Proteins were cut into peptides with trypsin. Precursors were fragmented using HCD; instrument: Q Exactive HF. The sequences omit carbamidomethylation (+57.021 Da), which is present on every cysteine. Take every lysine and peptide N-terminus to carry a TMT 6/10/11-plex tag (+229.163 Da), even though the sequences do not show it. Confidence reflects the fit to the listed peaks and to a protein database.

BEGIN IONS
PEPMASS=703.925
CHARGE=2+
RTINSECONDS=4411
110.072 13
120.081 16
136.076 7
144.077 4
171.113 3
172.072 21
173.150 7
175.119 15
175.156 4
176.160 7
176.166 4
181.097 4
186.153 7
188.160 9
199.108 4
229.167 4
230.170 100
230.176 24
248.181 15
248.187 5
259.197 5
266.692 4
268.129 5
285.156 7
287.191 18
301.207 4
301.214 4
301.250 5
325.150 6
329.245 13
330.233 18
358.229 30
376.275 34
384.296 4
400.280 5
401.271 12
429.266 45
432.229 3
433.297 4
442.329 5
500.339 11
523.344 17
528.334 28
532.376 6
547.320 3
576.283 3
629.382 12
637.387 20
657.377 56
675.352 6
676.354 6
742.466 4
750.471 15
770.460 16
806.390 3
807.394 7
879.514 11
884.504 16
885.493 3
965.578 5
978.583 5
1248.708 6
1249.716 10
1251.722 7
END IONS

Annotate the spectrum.
376.275 -> y1 +K; 523.344 -> y2 +F; 637.387 -> y3 +N; 750.471 -> y4 +I; 879.514 -> y5 +E; 978.583 -> y6 +V; 287.191 -> b1 +G; 358.229 -> b2 +A; 429.266 -> b3 +A; 528.334 -> b4 +V; 657.377 -> b5 +E; 770.460 -> b6 +I; 884.504 -> b7 +N; 259.197 -> a1; 330.233 -> a2; 401.271 -> a3; 500.339 -> a4; 629.382 -> a5; 742.466 -> a6; 171.113 -> int. AV; 120.081 -> imm(F); 230.170 -> cleaved tag

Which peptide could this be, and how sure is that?
GAAVEINFK
Probability: 99%

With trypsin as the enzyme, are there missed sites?
Missed cleavages: none.

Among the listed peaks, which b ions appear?
b1, b2, b3, b4, b5, b6 and b7.